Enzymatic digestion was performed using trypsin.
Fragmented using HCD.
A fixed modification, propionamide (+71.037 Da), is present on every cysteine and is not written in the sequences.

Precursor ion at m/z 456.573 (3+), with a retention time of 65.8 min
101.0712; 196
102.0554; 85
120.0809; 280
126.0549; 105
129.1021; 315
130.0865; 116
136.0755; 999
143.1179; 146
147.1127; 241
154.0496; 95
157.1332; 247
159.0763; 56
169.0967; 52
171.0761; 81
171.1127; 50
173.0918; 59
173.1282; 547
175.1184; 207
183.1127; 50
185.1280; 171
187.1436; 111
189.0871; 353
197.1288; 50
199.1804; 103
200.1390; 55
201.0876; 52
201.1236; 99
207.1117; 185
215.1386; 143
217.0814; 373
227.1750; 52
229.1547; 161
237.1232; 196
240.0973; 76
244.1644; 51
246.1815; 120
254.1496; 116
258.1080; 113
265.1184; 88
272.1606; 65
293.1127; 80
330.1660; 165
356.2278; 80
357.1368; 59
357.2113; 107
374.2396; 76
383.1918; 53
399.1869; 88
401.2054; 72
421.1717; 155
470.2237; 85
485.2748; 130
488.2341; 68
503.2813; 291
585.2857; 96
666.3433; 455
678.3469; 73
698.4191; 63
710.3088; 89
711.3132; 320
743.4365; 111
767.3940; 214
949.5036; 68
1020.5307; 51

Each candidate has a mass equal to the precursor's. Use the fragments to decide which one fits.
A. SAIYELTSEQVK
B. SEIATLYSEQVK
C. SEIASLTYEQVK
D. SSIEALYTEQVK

Chosen: C (SEIASLTYEQVK). Ion types: b and y; matched: 6 for A, 7 for B, 10 for C and 6 for D.

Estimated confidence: 0.99
Peak labels:
147.1127 → y1
246.1815 → y2
374.2396 → y3
503.2813 → y4
666.3433 → y5
767.3940 → y6
217.0814 → b2
330.1660 → b3
401.2054 → b4
488.2341 → b5
129.1021 → y1-H2O
130.0865 → y1-NH3
229.1547 → y2-NH3
356.2278 → y3-H2O
357.2113 → y3-NH3
485.2748 → y4-H2O
949.5036 → y8-H2O
1020.5307 → y9-H2O
383.1918 → b4-H2O
470.2237 → b5-H2O
189.0871 → a2
157.1332 → int IA-CO
159.0763 → int AS
173.1282 → int SL-CO
183.1127 → int SL-H2O
185.1280 → int IA
187.1436 → int LT-CO
197.1288 → int LT-H2O
201.1236 → int SL
215.1386 → int LT
237.1232 → int TY-CO
240.0973 → int EQ-H2O
254.1496 → int IAS-H2O
258.1080 → int EQ
265.1184 → int TY
272.1606 → int IAS
293.1127 → int YE
421.1717 → int YEQ
101.0712 → Imm-Q
102.0554 → Imm-E
136.0755 → Imm-Y